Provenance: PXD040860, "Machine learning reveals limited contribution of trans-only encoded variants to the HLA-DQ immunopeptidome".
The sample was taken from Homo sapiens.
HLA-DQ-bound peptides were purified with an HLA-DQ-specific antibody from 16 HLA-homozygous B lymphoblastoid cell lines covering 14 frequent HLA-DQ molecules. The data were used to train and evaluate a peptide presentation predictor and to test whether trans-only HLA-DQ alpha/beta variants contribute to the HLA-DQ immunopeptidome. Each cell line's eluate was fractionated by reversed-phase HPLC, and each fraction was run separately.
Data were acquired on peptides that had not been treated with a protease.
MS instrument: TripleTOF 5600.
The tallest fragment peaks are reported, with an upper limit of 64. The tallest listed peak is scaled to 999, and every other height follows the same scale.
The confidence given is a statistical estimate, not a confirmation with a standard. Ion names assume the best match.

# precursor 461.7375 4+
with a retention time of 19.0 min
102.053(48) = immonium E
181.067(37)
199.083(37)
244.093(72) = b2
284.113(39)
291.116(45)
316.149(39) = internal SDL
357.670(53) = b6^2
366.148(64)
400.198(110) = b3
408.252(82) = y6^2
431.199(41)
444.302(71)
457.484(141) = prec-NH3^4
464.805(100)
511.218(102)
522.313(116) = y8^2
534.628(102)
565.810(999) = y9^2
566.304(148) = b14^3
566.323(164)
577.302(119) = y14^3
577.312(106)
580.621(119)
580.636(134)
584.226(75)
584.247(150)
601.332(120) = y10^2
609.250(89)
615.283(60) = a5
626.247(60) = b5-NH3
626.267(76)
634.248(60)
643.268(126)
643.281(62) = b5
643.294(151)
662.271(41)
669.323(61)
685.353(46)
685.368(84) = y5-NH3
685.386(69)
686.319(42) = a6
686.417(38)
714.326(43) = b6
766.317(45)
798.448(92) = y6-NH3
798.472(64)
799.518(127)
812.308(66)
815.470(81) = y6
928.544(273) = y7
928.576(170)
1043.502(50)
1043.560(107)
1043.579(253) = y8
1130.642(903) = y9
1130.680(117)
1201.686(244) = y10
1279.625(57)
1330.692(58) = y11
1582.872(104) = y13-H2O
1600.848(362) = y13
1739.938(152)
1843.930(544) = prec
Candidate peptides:
1. NERNEASDLLERLRE: very high
Modified residues: none; Formula: C74H126N26O29; Monoisotopic mass: 1842.9184 Da; Precursor mass error: +1.3 ppm; Share of listed intensity explained: 63%; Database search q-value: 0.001; From protein: Low affinity immunoglobulin epsilon Fc receptor (FCER2, P06734); Location: 129-143; Taxon: Homo sapiens; Measured neutral mass: 1842.921 Da; Stretches of unproven order: L10-R14